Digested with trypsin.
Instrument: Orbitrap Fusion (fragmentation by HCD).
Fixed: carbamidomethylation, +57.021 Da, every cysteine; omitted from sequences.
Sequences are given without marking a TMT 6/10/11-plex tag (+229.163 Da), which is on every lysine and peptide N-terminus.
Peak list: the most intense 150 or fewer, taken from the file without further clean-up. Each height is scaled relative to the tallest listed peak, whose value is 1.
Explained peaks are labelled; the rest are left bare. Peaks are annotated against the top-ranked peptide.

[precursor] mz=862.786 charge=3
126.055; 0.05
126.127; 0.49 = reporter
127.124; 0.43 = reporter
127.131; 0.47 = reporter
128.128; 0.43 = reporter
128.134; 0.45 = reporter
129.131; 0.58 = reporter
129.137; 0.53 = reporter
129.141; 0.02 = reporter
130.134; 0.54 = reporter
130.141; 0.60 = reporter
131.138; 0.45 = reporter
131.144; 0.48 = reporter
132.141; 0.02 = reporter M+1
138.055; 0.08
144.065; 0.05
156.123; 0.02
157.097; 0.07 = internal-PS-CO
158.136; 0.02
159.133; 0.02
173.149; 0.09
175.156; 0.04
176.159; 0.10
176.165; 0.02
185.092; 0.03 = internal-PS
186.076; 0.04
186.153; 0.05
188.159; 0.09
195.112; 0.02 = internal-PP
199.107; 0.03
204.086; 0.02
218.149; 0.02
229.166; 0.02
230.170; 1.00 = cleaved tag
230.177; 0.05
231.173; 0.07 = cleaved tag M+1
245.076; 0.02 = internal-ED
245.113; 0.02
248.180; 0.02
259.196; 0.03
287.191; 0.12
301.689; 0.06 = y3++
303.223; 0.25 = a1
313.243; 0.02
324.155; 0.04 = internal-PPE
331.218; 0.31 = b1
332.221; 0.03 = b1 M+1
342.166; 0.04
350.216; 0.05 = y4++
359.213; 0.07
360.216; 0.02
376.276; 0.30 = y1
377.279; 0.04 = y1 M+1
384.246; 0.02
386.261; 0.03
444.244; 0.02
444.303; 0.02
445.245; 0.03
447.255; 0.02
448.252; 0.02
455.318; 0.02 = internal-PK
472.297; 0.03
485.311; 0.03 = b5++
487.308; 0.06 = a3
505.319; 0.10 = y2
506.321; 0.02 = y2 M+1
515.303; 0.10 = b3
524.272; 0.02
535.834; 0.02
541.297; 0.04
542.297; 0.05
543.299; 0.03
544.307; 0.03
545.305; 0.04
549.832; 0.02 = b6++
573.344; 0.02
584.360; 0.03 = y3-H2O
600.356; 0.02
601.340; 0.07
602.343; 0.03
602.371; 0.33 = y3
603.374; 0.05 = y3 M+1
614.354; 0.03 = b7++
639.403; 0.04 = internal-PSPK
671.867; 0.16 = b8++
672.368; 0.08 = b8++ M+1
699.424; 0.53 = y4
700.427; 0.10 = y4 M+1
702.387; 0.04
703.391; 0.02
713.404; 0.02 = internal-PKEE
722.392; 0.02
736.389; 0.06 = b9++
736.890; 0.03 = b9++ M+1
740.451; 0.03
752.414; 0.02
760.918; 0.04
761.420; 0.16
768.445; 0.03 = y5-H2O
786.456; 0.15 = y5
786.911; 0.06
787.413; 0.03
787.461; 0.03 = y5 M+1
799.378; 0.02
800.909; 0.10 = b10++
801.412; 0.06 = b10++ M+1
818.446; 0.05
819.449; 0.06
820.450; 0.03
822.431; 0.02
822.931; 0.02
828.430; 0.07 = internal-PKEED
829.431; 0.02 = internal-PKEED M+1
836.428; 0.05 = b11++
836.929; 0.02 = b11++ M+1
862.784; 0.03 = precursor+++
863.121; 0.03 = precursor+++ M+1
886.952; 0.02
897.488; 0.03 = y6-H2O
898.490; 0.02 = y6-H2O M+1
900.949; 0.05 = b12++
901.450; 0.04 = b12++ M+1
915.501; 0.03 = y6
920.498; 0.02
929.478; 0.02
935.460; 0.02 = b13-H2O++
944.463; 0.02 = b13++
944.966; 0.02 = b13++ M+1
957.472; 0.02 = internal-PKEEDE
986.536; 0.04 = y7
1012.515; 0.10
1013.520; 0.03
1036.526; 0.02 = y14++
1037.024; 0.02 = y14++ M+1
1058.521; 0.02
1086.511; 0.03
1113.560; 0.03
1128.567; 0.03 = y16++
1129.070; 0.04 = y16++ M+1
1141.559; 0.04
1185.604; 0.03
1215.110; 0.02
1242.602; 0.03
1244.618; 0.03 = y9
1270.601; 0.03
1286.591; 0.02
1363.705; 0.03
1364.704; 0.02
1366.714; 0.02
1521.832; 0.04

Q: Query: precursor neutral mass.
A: The neutral mass is 2585.336 Da, from (m/z − 1.00728) × 3.

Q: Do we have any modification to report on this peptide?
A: No modification to report.

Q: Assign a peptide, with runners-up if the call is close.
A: TPSPKEEDEEAESPPEK (confident)

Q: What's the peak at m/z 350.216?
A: The ion at m/z 350.216 is y4++, corresponding to the last 4 residues (PPEK), charge 2+.

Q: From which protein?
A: Nuclear ubiquitous casein and cyclin-dependent kinase substrate 1 (Nucks1, Q9EPJ0), residues 202 to 218; it is shared, with other genes numbering 1.